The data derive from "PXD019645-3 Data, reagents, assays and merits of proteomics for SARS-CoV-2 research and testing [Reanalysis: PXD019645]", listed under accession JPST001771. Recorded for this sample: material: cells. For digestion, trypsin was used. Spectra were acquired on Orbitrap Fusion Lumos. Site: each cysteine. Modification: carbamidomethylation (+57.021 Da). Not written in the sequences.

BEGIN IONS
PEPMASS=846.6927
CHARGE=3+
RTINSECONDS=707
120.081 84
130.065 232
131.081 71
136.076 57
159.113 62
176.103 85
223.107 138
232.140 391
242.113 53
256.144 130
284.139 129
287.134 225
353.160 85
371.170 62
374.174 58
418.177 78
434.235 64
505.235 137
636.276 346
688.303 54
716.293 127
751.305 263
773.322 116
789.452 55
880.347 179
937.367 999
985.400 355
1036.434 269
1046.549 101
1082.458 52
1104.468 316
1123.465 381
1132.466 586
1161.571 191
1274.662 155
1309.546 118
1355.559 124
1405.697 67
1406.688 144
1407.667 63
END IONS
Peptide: SYQAEHGPDFPWSVGEDMSADGR, 0.99
Elemental formula: C109H152N30O39S
Calculated mass: 2537.0554 Da
Error: +0.4 ppm
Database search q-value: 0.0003
Order taken from the database: S1-H6, P8-D9, S19-D21, G22-R23
Interpreted peaks: 232.140 is y2, 505.235 is y5, 636.276 is y6, 751.305 is y7, 880.347 is y8, 937.367 is y9, 1036.434 is y10, 1123.465 is y11, 1309.546 is y12, 716.293 is b6, 773.322 is b7, 985.400 is b9, 1132.466 is b10, 223.107 is a2, 688.303 is a6, 1104.468 is a10, 256.144 is internal-PW-CO, 284.139 is internal-PW, 353.160 is internal-PWS-H2O, 371.170 is internal-PWS, 120.081 is immonium F, 136.076 is immonium Y